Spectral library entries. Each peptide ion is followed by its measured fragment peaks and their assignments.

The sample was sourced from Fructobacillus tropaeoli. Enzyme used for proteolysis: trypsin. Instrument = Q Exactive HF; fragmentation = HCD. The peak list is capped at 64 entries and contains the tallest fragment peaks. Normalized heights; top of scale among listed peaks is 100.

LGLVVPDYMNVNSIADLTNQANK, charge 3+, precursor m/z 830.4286
(56.05,2)
(69.07,3)
(70.07,12) [Imm-P]
(72.08,29) [Imm-V]
(84.04,3) [Imm-Q-17]
(84.08,3) [Imm-K-17]
(86.10,100) [Imm-L/I]
(87.06,6) [Imm-N]
(101.07,4) [Imm-Q]
(104.05,4) [Imm-M]
(120.08,8)
(129.10,8) [y_1-18]
(130.09,3) [y_1-17]
(136.08,5) [Imm-Y]
(143.12,2) [a_2]
(147.11,7) [y_1]
(159.09,3)
(171.11,5) [b_2]
(171.15,2)
(173.13,3) [int(SI-28)]
(175.12,2)
(184.07,2)
(185.16,3) [int(LV-28)]
(186.12,2) [int(NV-28)]
(197.13,2) [int(VP)]
(200.14,4)
(201.12,4) [int(SI)]
(213.09,7) [int(PD)]
(213.16,4) [int(LV)]
(214.12,3) [int(NV)]
(215.14,3) [int(LT)]
(226.12,2)
(228.13,3)
(229.12,2) [int(DL)]
(239.17,3)
(242.15,3)
(243.11,3) [int(NQ)]
(246.09,2) [int(MN)]
(261.16,9) [y_2]
(267.21,2)
(270.18,18) [int(GLV)]
(284.20,25) [b_3]
(297.15,2)
(300.15,2) [int(IAD)]
(303.75,6)
(315.17,2) [y_3-17]
(332.19,7) [y_3]
(338.24,4)
(341.26,3)
(355.27,21) [a_4]
(369.25,16) [int(GLVV)]
(376.15,8) [int(PDY)]
(383.27,29) [b_4]
(437.31,4)
(454.34,10) [a_5]
(460.25,4) [y_4]
(482.33,11) [b_5]
(574.30,6) [y_5]
(604.21,3)
(621.23,4) [int(PDYMN)]
(675.35,6) [y_6]
(714.54,2)
(720.31,2) [int(PDYMNV)]
(788.43,3) [y_7]
Conf.: firm, 99%

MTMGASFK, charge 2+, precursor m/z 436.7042
(55.05,2)
(56.05,52)
(61.01,17)
(70.07,5)
(72.08,18)
(74.06,4) [Imm-T]
(84.05,4)
(84.08,10) [Imm-K-17]
(86.10,7)
(104.05,100) [Imm-M]
(104.06,2)
(110.07,3)
(112.08,9)
(120.08,25) [Imm-F]
(129.07,2) [int(GA)]
(129.10,14) [y_1-18]
(130.09,7) [y_1-17]
(147.11,14) [y_1]
(156.08,4)
(157.10,6)
(159.09,3)
(160.08,69)
(167.08,1)
(185.16,2)
(187.09,3)
(189.07,2) [int(MG)]
(198.09,1) [int(GAS-18)]
(205.10,42) [a_2]
(207.11,2)
(212.52,16)
(215.09,14) [b_2-18]
(216.10,3) [int(GAS)]
(219.15,6)
(227.11,3)
(233.10,18) [b_2]
(260.11,4) [int(MGA)]
(276.17,3) [y_2-18]
(288.13,1)
(290.12,2) [int(TMG)]
(294.18,16) [y_2]
(303.75,3)
(317.16,2)
(329.13,4)
(335.17,2)
(345.16,3)
(347.14,2) [int(MGAS)]
(359.18,2)
(361.15,1) [int(TMGA)]
(362.15,2)
(363.21,1) [y_3-18]
(381.21,16) [y_3]
(405.16,4)
(430.18,2)
(448.19,3)
(449.19,2)
(452.25,5) [y_4]
(466.21,2)
(509.27,26) [y_5]
(518.26,2)
(622.30,2) [y_6-18]
(625.32,1)
(640.31,24) [y_6]
(723.36,1)
(741.36,12) [y_7]
Conf.: firm, 99%

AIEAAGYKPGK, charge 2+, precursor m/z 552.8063
(55.06,10)
(56.05,33)
(60.05,5)
(70.07,18) [Imm-P]
(72.08,77)
(74.06,6)
(84.05,21) [Imm-E-18]
(84.08,30) [Imm-K-17]
(86.10,56) [Imm-L/I]
(87.06,9)
(88.04,7)
(101.07,13)
(102.06,8) [Imm-E]
(129.10,60) [y_1-18]
(130.09,12) [y_1-17]
(133.06,5)
(136.08,23) [Imm-Y]
(143.08,9)
(147.11,27) [y_1]
(157.13,100) [a_2]
(158.09,5)
(173.09,6)
(181.06,7)
(183.15,7)
(184.07,6)
(185.13,51) [b_2]
(201.09,7)
(207.08,9)
(211.15,6)
(212.74,14)
(212.76,51)
(217.06,8)
(226.08,8)
(235.07,42)
(258.11,5)
(262.08,7)
(289.16,7)
(292.17,6)
(301.19,31) [y_3]
(303.72,12)
(306.11,16)
(310.18,8)
(311.13,5)
(314.17,14) [b_3]
(340.13,11)
(349.18,5)
(363.17,6) [int(AAGY)]
(375.13,5)
(385.21,8) [b_4]
(392.16,5)
(396.23,5) [y_8^2]
(403.20,7)
(404.19,6)
(411.22,6)
(420.15,8)
(425.21,7)
(429.28,11) [y_4]
(474.24,18)
(508.28,18) [y_10-18^2]
(619.31,9)
(649.37,9) [y_6]
(684.38,33)
(685.37,10)
(1078.63,6)
Conf.: firm, 99%

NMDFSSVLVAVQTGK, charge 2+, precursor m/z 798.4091
(56.05,13)
(70.07,32)
(72.08,25) [Imm-V]
(74.06,17) [Imm-T]
(84.04,5) [Imm-Q-17]
(84.08,4) [Imm-K-17]
(86.10,50) [Imm-L/I]
(87.06,17) [a_1]
(88.04,12) [Imm-D]
(101.07,6) [Imm-Q]
(102.06,8)
(104.05,15) [Imm-M]
(120.08,22) [Imm-F]
(125.07,4)
(129.10,7) [y_1-18]
(147.11,7) [y_1]
(153.07,11)
(159.09,7)
(170.09,87)
(171.11,5) [int(VA)]
(175.12,6)
(197.13,4)
(199.11,6)
(200.14,4) [int(VQ-28)]
(201.07,7)
(201.12,7)
(204.13,11) [y_2]
(213.16,4) [int(VL)]
(217.08,4)
(218.10,70) [a_2]
(227.10,4)
(228.11,4)
(228.13,15) [int(VQ)]
(229.06,24) [b_2-17]
(229.12,6)
(230.11,4) [int(QT)]
(235.11,10) [int(FS)]
(246.09,100) [b_2]
(247.07,6) [int(MD)]
(263.10,7) [int(DF)]
(274.14,4) [int(SSV)]
(284.20,5) [int(LVA)]
(299.17,5) [int(AVQ)]
(302.08,5)
(303.72,16)
(304.13,4)
(305.18,32) [y_3]
(326.08,7)
(327.06,5)
(343.11,8) [b_3-18]
(344.09,14) [b_3-17]
(361.12,64) [b_3]
(383.26,5) [int(VLVA)]
(387.22,5) [int(SSVL)]
(415.23,18) [y_4-18]
(416.21,13) [y_4-17]
(433.24,28) [y_4]
(491.15,5)
(508.19,6) [b_4]
(532.31,18) [y_5]
(603.35,35) [y_6]
(702.41,17) [y_7]
(744.39,4)
(815.50,9) [y_8]
Conf.: firm, 99%

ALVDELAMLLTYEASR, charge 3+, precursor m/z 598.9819
(53.53,1)
(56.05,6)
(57.65,2)
(60.04,2) [Imm-S]
(70.07,4)
(72.08,21) [Imm-V]
(72.14,1)
(72.30,1)
(73.03,3)
(74.06,7) [Imm-T]
(84.05,1) [Imm-E-18]
(86.10,100) [Imm-L/I]
(87.04,6)
(89.06,29)
(101.06,2)
(102.06,4) [Imm-E]
(104.05,11) [Imm-M]
(120.08,3)
(123.66,1)
(129.10,2)
(133.09,15)
(136.08,13) [Imm-Y]
(157.13,33) [a_2]
(175.12,6) [y_1]
(177.11,3)
(184.09,1)
(185.13,20) [b_2]
(199.18,4)
(202.64,1)
(203.08,3) [int(AM)]
(215.10,5) [int(VD)]
(217.14,2)
(236.05,1)
(237.12,7) [int(TY-28)]
(238.13,1)
(243.13,2) [int(EL)]
(245.08,7) [int(DE)]
(245.13,2) [y_2-17]
(256.79,2)
(262.15,4) [y_2]
(265.12,4) [int(TY)]
(284.20,2) [b_3]
(293.11,2) [int(YE)]
(303.72,6)
(314.17,2) [int(ELA)]
(316.16,4) [y_3-17]
(333.19,11) [y_3]
(344.14,5) [int(VDE)]
(358.16,5) [int(DEL)]
(413.20,2)
(429.20,6) [int(DELA)]
(444.22,2) [y_4-18]
(462.23,13) [y_4]
(560.24,1)
(625.29,12) [y_5]
(712.38,3) [b_7]
(715.00,2)
(726.34,14) [y_6]
(730.34,2)
(839.42,3) [y_7]
(1116.39,2)
(1228.29,2)
(1569.74,2)
(1638.15,2)
Conf.: firm, 99%